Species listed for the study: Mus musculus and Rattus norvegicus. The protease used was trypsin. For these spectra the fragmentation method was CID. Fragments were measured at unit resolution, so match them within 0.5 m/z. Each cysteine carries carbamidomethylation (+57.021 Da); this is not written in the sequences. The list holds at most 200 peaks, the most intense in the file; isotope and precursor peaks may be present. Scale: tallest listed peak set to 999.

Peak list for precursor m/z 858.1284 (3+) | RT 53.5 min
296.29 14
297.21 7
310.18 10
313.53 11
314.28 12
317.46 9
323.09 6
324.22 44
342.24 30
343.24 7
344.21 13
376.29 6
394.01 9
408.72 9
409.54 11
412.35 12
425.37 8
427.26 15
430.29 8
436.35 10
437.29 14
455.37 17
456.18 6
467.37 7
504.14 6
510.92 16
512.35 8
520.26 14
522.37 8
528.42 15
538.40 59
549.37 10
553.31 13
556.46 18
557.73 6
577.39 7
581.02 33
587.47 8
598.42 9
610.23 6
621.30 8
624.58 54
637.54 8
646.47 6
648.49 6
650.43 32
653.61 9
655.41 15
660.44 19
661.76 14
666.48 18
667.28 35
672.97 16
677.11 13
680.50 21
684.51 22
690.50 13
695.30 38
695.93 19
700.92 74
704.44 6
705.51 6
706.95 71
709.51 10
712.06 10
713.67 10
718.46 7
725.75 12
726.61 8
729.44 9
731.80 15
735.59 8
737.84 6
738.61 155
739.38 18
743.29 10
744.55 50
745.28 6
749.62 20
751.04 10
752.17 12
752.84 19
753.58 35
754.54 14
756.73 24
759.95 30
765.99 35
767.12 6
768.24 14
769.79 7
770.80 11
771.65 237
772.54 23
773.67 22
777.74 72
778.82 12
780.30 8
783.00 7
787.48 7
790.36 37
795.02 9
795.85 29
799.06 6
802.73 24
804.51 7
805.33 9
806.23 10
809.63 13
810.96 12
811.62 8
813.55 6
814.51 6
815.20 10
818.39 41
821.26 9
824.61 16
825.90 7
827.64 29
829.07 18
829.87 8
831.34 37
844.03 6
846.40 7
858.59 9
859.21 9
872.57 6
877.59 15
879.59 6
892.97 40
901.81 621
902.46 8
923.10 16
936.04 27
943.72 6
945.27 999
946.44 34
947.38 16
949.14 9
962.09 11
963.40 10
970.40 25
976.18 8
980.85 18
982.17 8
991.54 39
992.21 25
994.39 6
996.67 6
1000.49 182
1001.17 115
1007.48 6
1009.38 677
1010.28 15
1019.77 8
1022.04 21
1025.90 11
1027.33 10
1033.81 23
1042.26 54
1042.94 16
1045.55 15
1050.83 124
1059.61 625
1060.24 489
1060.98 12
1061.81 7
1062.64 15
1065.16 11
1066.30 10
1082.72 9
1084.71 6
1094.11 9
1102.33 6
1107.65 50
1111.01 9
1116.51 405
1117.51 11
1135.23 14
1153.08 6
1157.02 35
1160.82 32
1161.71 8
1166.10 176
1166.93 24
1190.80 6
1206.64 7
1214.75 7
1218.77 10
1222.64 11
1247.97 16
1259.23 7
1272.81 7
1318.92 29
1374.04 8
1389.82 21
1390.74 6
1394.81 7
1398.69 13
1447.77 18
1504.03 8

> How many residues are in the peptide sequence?
It contains 24 residues.

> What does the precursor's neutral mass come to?
2571.363 Da, where the mass equals 3 times (m/z − 1.00728).

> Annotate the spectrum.
650.43 y5
581.02 y10++
1389.82 y13 +AAS
695.30 y13++
802.73 y15++ +TI
901.81 y17++ +PT
945.27 y18++ +S
1009.38 y19++ +Q
1059.61 y20++ +T
1116.51 y21++ +L
1166.10 y22++ +V
342.24 b3 +EIV
684.51 b6 +LTQ
1050.83 y20-H2O++
738.61 y21-H2O+++
324.22 b3-H2O
538.40 b5-H2O
771.65 b7 or y22-H2O+++
1000.49 y19-NH3++ or y19-H2O++
1390.74 y13 13C

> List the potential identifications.
1) EIVLTQSPTTIAASPGEKVTITCR, 99%

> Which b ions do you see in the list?
b3 and b6.